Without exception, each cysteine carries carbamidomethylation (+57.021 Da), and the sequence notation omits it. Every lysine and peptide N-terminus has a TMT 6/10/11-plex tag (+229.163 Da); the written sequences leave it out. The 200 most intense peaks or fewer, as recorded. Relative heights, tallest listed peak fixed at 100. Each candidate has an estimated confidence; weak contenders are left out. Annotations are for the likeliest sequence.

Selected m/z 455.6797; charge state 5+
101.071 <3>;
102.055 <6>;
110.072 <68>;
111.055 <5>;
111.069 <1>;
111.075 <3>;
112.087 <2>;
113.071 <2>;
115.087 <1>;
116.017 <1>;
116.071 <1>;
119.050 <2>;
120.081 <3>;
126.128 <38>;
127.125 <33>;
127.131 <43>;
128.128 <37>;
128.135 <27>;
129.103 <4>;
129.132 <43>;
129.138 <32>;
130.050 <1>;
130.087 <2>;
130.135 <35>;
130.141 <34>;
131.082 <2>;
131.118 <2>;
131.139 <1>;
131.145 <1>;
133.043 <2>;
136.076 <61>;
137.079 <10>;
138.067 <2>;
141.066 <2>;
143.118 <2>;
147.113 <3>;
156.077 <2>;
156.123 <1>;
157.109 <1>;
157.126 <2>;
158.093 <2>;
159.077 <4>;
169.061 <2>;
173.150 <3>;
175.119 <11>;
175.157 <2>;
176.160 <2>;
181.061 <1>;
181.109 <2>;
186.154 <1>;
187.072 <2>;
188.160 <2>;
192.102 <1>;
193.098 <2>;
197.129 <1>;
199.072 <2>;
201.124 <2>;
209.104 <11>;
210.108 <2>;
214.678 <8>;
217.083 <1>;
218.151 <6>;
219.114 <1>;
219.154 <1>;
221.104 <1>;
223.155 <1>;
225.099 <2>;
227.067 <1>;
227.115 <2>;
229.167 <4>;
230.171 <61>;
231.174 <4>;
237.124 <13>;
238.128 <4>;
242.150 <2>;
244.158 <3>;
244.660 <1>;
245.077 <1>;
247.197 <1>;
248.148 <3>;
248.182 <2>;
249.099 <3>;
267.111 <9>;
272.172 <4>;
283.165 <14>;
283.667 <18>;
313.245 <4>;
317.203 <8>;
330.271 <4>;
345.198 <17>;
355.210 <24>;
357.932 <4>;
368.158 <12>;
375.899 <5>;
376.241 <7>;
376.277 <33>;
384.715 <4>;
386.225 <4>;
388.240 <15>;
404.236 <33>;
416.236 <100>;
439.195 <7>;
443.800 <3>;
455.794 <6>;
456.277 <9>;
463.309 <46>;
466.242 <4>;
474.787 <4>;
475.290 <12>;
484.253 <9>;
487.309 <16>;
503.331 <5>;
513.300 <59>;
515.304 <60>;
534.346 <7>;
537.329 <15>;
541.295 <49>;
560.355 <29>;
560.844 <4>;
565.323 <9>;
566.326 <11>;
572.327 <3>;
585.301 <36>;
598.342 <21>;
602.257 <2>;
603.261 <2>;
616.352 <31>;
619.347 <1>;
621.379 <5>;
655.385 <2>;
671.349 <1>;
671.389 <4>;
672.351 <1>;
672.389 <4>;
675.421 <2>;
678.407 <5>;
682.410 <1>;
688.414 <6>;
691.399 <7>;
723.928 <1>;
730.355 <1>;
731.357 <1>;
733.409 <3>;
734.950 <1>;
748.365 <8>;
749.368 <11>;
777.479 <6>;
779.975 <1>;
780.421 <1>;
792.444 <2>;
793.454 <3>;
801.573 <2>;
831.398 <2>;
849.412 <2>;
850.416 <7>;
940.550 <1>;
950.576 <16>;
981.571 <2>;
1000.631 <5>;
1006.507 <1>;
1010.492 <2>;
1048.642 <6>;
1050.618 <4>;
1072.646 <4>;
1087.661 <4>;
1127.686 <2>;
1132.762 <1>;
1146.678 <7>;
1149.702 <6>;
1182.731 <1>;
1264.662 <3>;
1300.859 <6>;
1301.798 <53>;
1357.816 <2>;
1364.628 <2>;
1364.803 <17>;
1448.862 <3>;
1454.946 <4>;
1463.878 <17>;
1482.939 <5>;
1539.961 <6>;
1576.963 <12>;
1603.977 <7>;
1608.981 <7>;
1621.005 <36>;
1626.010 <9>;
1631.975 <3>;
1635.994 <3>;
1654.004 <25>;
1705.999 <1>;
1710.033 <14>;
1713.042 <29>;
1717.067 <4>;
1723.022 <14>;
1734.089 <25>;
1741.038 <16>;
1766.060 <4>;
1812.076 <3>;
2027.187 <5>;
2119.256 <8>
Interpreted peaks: 376.277 (y1 +K), 463.309 (y2 +S), 534.346 (y3 +A), 621.379 (y4 +S), 792.444 (y6 +GN), 1149.702 (y7 +K), 1621.005 (y9 +NK), 1734.089 (y10 +L), 317.203 (b1 +S), 404.236 (b2 +S), 541.295 (b3 +H), 384.715 (b5 2+ +LN), 375.899 (b6 3+ +K), 1482.939 (b7 +K), 1539.961 (b8 +G), 1654.004 (b9 +N), 1741.038 (b10 +S), 1812.076 (b11 +A), 223.155 (y2-H2O 2+), 1603.977 (y9-NH3), 1717.067 (y10-NH3), 386.225 (b2-H2O), 1635.994 (b9-H2O), 1723.022 (b10-H2O), 376.241 (a2), 513.300 (a3), 1454.946 (a7), 1626.010 (a9), 1713.042 (a10), 110.072 (immonium H), 230.171 (tag ion), 126.128 (tag reporter), 127.125 (tag reporter), 127.131 (tag reporter), 128.128 (tag reporter), 128.135 (tag reporter), 129.132 (tag reporter), 129.138 (tag reporter), 130.135 (tag reporter), 130.141 (tag reporter), 131.139 (tag reporter), 131.145 (tag reporter), 111.075 (immonium H isotope), 231.174 (tag ion isotope)
Ranking:
- SSHLNKKGNSASK: high
Calculated monoisotopic mass: 2273.3627 Da
Precursor error: -0.3 ppm
Explained intensity: 46%
Bonds covered: 12 of 12
Protein match: Zinc finger protein 292 (ZNF292, O60281)
Taxon: Homo sapiens
Neutral mass: 2273.362 Da
Order not fixed by the main ion series: none

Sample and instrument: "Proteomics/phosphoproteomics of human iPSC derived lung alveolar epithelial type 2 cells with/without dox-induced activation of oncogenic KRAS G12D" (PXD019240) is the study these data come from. Organism: Homo sapiens. Conditions of this sample: strain: iPSC line with NKX2-1 GFP and SFTPC tdTomato reporters; material: iPSC-derived alveolar epithelial type 2 cells; genotype: doxycycline-inducible KRAS G12D in AAVS1; extract: whole proteome; tmt mix: doxycycline vs vehicle. Enzymatic digestion was performed using trypsin. Instrument = Q Exactive HF-X. These are deconvoluted peaks, so an ion of higher charge, the precursor included, can appear at its 1+ m/z.